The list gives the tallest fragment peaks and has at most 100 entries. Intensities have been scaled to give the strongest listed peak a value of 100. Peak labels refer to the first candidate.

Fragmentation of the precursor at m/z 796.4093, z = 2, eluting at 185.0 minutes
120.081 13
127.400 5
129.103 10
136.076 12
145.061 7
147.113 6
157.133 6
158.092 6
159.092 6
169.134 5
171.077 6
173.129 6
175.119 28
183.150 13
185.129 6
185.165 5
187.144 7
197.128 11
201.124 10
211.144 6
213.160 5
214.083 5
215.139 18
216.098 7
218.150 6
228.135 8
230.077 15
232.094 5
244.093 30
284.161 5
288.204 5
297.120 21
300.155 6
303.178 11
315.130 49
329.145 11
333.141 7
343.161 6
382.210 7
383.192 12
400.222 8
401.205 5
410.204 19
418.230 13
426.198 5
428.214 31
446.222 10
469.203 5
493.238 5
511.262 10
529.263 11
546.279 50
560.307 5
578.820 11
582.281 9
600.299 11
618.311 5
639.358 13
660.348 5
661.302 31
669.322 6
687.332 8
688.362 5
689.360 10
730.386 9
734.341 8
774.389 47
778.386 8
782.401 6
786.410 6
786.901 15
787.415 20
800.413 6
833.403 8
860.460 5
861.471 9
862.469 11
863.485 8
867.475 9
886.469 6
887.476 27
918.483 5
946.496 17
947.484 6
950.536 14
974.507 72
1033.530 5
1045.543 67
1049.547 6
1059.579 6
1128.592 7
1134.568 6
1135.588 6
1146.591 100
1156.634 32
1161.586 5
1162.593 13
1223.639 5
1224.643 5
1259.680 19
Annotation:
ion	m/z
y(1) +R	175.119
y(2) +Q	303.178
y(4) +GW	546.279
y(5) +D	661.302
y(6) +L	774.389
y(7) +L	887.476
y(8) +S	974.507
y(9) +A	1045.543
y(10) +T	1146.591
y(11) +L	1259.680
b(2) +SG	145.061
b(3) +S	232.094
b(4) +T	333.141
b(5) +L	446.222
b(7) +TA	618.311
y(1)-NH3	158.092
b(3)-H2O	214.083
b(4)-H2O	315.130
b(5)-H2O	428.214
b(6)-H2O	529.263
b(7)-H2O	600.299
b(8)-H2O	687.332
b(9)-H2O	800.413
a(5)	418.230
SL-CO internal	173.129
TL-CO internal	187.144
TL-H2O internal	197.128
SL internal	201.124
TL internal	215.139
Imm-W	159.092
Possible identities: {"SGSTLTASLLDGWQR": 0.99}
Calculated mass: 1590.8002 Da
Mass error: +2.4 ppm
Share of listed intensity explained: 52%
Neutral mass: 1590.804 Da

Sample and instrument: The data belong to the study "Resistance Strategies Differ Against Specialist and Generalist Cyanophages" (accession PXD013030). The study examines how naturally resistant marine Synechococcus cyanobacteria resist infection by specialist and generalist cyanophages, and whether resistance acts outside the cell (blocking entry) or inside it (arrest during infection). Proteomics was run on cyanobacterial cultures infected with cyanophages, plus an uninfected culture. Enzymatic digestion was performed using trypsin. Instrument: Q Exactive (fragmentation by HCD).